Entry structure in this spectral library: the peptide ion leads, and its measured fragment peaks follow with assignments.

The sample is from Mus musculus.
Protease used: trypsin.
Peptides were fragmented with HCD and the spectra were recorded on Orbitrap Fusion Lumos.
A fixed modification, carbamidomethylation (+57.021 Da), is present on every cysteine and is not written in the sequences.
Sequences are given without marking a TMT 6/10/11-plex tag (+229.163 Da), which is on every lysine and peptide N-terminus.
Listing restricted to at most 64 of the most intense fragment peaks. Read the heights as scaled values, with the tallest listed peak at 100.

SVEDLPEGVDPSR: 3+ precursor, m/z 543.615
-----
158.092|2 "y1-17"
175.119|10 "y1"
178.307|2
185.092|1 "internal PS"
199.107|8 "internal PE-28"
227.102|8 "internal PE"
230.170|14 "whole tag"
232.140|3
245.124|1 "y2-17"
248.180|6
257.171|1
284.124|4 "internal PEG"
289.207|2 "a1"
305.160|2
311.183|1
317.202|5 "b1"
322.187|8
329.238|1
331.217|2
341.193|4 "y3-18"
342.177|7 "y3-17"
343.254|3
347.707|1
355.197|2
359.203|56 "y3"
376.275|4
388.275|3 "a2"
416.270|7 "b2"
419.706|1 "y8-18^2+"
428.711|4 "y8^2+"
442.323|1
457.204|2 "y4-17"
474.231|4 "y4"
498.219|3 "internal PEGVD"
517.319|1 "a3"
522.276|5
545.313|9 "b3"
563.338|2
573.299|2 "y5"
588.355|4
630.320|21 "y6"
635.359|4
642.329|2 "b4-18"
659.337|3
660.339|100 "b4"
727.377|1
728.379|2
731.429|1
732.432|1
736.405|1
736.894|1
741.351|4 "y7-18"
745.428|5 "a5"
759.362|14 "y7"
764.401|5
773.423|18 "b5"
855.514|3
856.415|13 "y8"
860.446|1
928.457|3
928.529|2
929.458|5
929.529|2
931.466|3
-----
Est. probability: 99%

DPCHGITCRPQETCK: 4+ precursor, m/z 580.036
-----
110.071|24 "imm(H)"
147.113|6
173.128|5
175.119|6
176.160|8
178.307|13
195.087|6 "internal HG"
218.149|5
230.170|38 "whole tag"
243.109|8
248.180|10
258.091|5 "internal PC"
262.085|5 "internal TC"
273.212|10
294.181|7
299.171|5
300.112|8
315.202|21
324.668|6
345.197|100 "b1"
356.175|33
370.173|25 "b4^2+"
376.276|24 "y1"
398.684|52 "b5^2+"
441.729|7
442.249|10 "b2"
459.276|19
509.284|4
511.272|16
536.306|11 "y2"
546.382|5
572.621|16 "y12^3+"
574.284|51 "a3"
588.291|7
602.279|98 "b3"
604.278|6
626.633|5
634.360|7
637.354|17 "y3"
654.324|14 "y8^2+"
655.299|5 "b9-17^2+"
658.983|5
696.835|5
704.847|49 "y9^2+"
720.672|6
747.462|6
761.387|25 "y10^2+"
767.887|6
789.899|94 "y11^2+"
802.433|4
818.500|9
858.427|13 "y12^2+"
858.484|7
858.932|16 "y12^2+ isotope"
917.568|5
991.507|29 "y6"
1046.568|12
1219.529|4
1221.537|6
1251.561|12
1365.629|6
1404.644|7
1420.663|14
1421.666|22
-----
Est. probability: 99%

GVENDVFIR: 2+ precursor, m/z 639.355
-----
120.081|5 "imm(F)"
156.113|2
158.092|4 "y1-17"
175.119|27 "y1"
178.309|2
183.149|1
188.159|2
219.149|1 "internal VF-28"
226.082|1
230.077|2 "internal ND"
230.170|17 "whole tag"
233.165|7 "internal FI-28"
247.144|3 "internal VF"
248.181|6
259.196|3 "a1"
261.160|3 "internal FI"
271.176|11 "y2-17"
287.191|10 "b1"
288.204|4 "y2"
329.145|2 "internal NDV"
358.265|8 "a2"
359.119|2 "internal END"
372.689|3
386.260|12 "b2"
418.244|6 "y3-17"
435.271|5 "y3"
460.252|1
487.307|4 "a3"
492.305|2
509.800|2
515.302|11 "b3"
517.314|2 "y4-17"
534.339|52 "y4"
552.344|3
566.341|2
587.246|1
601.348|1 "a4"
629.345|10 "b4"
630.844|3 "prec-17^2+"
632.339|2 "y5-17"
634.871|2
646.372|1
649.366|3 "y5"
664.317|3
672.387|6
727.344|2 "b5-17"
735.353|3
743.372|1
744.372|100 "b5"
763.409|9 "y6"
815.445|5 "a6"
843.440|37 "b6"
849.395|4
874.442|1 "y7-18"
892.452|8 "y7"
962.514|8 "a7"
978.438|3
990.508|23 "b7"
1048.541|11
1102.551|8
1105.562|5
1119.578|21
1120.577|36
1122.587|25
-----
Est. probability: 99%

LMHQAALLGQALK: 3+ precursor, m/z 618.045
-----
120.081|6
175.119|5
175.144|5
178.307|4
186.087|5 "internal GQ"
230.170|28 "whole tag"
248.180|5
268.165|4
306.180|8 "b3^2+"
314.693|18
316.160|4
333.692|6
343.254|10 "b1"
356.212|12
370.209|76 "b4^2+"
376.275|56 "y1"
383.217|4
390.713|15
391.731|6
397.214|5 "b5-17^2+"
404.729|4
405.227|4
405.728|100 "b5^2+"
416.270|6
427.249|5
431.261|10
432.733|4 "b6-17^2+"
441.246|83 "b6^2+"
447.256|5
474.295|20 "b2"
483.791|4
489.359|31 "y2"
490.318|4
497.788|8 "b7^2+"
504.769|37
505.318|19
529.318|6
540.306|4
544.345|8
545.313|11
554.303|9
560.396|25 "y3"
583.359|6 "a3"
600.345|5
611.353|43 "b3"
637.853|11
666.377|5
671.428|5 "y4-17"
673.371|13
688.455|8 "y4"
691.413|7
728.451|5 "y5-17"
739.412|9 "b4"
744.408|11
745.476|43 "y5"
765.471|4
810.449|9 "b5"
858.560|18 "y6"
881.485|12 "b6"
971.642|5 "y7"
974.498|4
994.569|4 "b7"
1008.528|5
1088.541|7
-----
Est. probability: 99%

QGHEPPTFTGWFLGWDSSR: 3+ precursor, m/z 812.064
-----
110.071|9 "imm(H)"
120.081|15 "imm(F)"
136.076|8
156.077|30
158.092|8 "y1-17"
159.092|37 "imm(W)"
171.113|9 "internal LG"
175.119|22 "y1"
178.307|21
181.097|7 "internal PT-18"
199.107|9 "internal PT"
216.113|12 "internal GW-28"
225.098|13
230.170|61 "whole tag"
233.165|14 "internal FL-28"
243.109|33
244.108|19 "internal GW"
248.180|13
252.133|12
261.159|7 "internal FL"
262.660|37
276.658|28 "b3^2+"
278.149|19 "internal PPT-18"
296.160|9 "internal PPT"
306.145|7 "internal FTG"
331.172|8 "y3-18"
341.179|16 "b4^2+"
345.156|7 "y6-18^2+"
349.182|52 "y3"
358.229|26 "b1"
359.135|11 "internal GWD"
366.702|7
376.276|8
389.705|80 "b5^2+"
415.232|10
415.250|47 "b2"
429.301|7
457.297|14
464.210|11 "y4"
479.750|8 "b7-18^2+"
524.314|44 "a3"
552.309|69 "b3"
586.338|40
653.356|41 "a4"
680.347|7
681.351|100 "b4"
707.309|29 "y6"
733.408|13
759.385|7
790.428|12
820.393|34 "y7"
922.463|11
950.459|20
967.463|27 "y8"
1007.480|44
1092.568|21
1120.562|24
1153.539|8 "y9"
1210.561|27 "y10"
1239.637|7
1267.631|8
1311.613|12 "y11"
1458.689|7 "y12"
1559.723|9 "y13"
-----
Est. probability: 99%

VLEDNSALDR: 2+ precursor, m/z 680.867
-----
158.092|9 "y1-17"
173.150|4
175.119|100 "y1"
175.156|4
176.160|4
186.153|4
188.160|6
202.082|3 "internal NS"
229.118|5 "internal LD"
230.170|96 "whole tag"
243.134|3 "internal LE"
248.181|5
255.109|5
273.119|23 "y2-17"
290.146|8 "y2"
301.243|45 "a1"
329.238|53 "b1"
386.203|10 "y3-17"
403.229|5 "y3"
414.328|4 "a2"
426.226|4
435.232|17
442.322|27 "b2"
444.237|6
457.242|5 "y4-17"
474.267|9 "y4"
543.370|5 "a3"
561.299|10 "y5"
571.365|26 "b3"
588.391|3
614.408|4
657.330|5 "y6-18"
658.315|15 "y6-17"
659.856|4
671.861|11 "prec-18^2+"
672.354|5 "prec-17^2+"
675.341|91 "y6"
686.392|66 "b4"
772.438|4 "a5"
773.339|4 "y7-17"
790.369|24 "y7"
800.434|28 "b5"
859.471|11 "a6"
869.455|18 "b6-18"
887.467|37 "b6"
901.400|6 "y8-18"
913.483|3
919.411|25 "y8"
930.508|12 "a7"
940.493|8 "b7-18"
941.478|4 "b7-17"
958.503|41 "b7"
1029.489|3
1032.494|67 "y9"
1071.587|9 "b8"
1131.562|21
1169.583|3 "b9-17"
1185.576|12
1186.610|29 "b9"
1187.589|8
1188.584|18
1202.600|18
1203.600|66
1205.610|55
-----
Est. probability: 99%